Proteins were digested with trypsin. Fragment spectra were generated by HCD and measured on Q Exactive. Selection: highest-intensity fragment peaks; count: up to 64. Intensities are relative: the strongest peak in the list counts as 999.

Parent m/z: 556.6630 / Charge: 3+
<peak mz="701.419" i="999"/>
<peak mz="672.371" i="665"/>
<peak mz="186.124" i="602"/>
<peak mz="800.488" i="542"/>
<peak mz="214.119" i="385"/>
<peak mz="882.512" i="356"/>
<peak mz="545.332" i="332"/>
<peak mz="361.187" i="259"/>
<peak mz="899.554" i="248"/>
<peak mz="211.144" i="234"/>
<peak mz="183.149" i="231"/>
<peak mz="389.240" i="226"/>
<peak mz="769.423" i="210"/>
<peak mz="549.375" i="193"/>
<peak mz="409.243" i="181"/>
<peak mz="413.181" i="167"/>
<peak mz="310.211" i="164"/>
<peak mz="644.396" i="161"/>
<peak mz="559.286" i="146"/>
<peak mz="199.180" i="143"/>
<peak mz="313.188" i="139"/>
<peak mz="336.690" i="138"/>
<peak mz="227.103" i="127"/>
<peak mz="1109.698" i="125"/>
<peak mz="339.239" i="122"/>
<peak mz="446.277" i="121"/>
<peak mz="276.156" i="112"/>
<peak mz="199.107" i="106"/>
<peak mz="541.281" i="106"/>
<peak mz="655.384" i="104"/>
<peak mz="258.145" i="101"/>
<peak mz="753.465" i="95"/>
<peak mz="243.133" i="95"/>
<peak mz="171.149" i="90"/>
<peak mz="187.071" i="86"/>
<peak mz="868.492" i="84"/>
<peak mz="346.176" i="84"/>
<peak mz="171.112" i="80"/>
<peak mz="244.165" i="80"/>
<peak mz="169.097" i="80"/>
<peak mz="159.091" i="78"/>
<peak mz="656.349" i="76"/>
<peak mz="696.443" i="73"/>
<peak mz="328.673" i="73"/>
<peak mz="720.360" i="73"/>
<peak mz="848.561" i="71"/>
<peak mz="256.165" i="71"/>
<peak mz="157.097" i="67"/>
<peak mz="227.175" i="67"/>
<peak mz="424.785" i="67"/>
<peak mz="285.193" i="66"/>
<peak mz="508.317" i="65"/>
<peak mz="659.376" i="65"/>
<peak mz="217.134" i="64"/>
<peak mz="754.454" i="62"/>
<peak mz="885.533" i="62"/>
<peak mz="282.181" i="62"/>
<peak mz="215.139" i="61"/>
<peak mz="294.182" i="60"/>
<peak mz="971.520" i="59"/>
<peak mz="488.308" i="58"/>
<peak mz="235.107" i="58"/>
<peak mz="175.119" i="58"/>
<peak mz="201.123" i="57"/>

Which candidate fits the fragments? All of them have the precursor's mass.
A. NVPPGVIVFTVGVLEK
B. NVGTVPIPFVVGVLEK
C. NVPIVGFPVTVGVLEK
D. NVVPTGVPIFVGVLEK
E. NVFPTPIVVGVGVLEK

NVFPTPIVVGVGVLEK, labeled E.

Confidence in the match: very strong
Ions assigned: int VG 157.097, int PT-CO 171.112, int PI-CO 183.149, a2 186.124, int PT 199.107, int PI 211.144, b2 214.119, int LE-CO 215.139, int LE 243.133, int VVG 256.165, y2-H2O 258.145, y2 276.156, int PIV 310.211, int VGVG 313.188, int FPT 346.176, b3 361.187, y3 389.240, int PTPI 409.243, y4 488.308, b5-H2O 541.281, y5 545.332, b5 559.286, y6 644.396, b6 656.349, y7 701.419, b7 769.423, y8 800.488, b8 868.492, y9 899.554, y11 1109.698
Looks chimeric with: KPIPLFGEIPEWLK (3+), giving b3 339.239, y3 446.277, b5 549.375, y5 672.371, b6 696.443, b7 753.465, b8 882.512, y8 971.520